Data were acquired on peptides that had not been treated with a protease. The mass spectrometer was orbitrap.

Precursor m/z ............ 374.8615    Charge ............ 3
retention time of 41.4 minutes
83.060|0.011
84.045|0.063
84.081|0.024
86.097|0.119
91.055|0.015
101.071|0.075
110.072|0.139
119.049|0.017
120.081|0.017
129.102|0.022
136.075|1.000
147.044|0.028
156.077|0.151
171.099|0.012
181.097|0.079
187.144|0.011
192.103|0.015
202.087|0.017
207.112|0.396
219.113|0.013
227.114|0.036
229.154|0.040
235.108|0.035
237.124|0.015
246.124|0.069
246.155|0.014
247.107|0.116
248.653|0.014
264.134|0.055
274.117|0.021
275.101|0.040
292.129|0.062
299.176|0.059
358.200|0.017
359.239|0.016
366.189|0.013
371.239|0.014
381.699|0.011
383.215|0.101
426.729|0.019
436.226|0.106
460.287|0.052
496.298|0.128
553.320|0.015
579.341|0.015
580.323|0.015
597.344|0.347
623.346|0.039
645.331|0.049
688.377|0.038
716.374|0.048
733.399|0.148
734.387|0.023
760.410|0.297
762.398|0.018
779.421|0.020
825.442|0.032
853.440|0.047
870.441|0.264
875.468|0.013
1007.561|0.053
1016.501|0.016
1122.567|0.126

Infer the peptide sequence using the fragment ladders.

The precursor sits at m/z 374.8615 with charge 3+, so the neutral mass is 1121.563 Da.

y ions read from the C-terminal end; the starting point is water plus a proton (19.018):
y1 156.077: +137.059 = H
y2 227.114: +71.037 = A
y3 383.215: +156.101 = R
y4 496.298: +113.083 = L/I
y5 597.344: +101.046 = T
y6 760.410: +163.066 = Y
Between the last y ion and the whole peptide (MH+): 362.16 = a gap, not read here

Combined: <362.16>YTLRAH. These steps give only the mass of each gap. L = Leu or Ile.

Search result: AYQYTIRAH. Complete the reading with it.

The gap of 362.16 is AYQ, calculated 362.159.
Peptide mass: 1121.562 Da (calculated).

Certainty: 99%
What each peak is: [(156.077, "y1"), (227.114, "y2"), (383.215, "y3"), (496.298, "y4"), (248.653, "y4++"), (597.344, "y5"), (299.176, "y5++"), (760.410, "y6"), (235.108, "b2"), (366.189, "y3-NH3"), (579.341, "y5-H2O"), (580.323, "y5-NH3"), (436.226, "y7-NH3++"), (207.112, "a2"), (1122.567, "precursor"), (264.134, "int. YQ-CO"), (292.129, "int. YQ"), (371.239, "int. TIR"), (84.045, "imm Q-NH3"), (86.097, "imm L/I"), (101.071, "imm Q"), (110.072, "imm H"), (136.075, "imm Y")]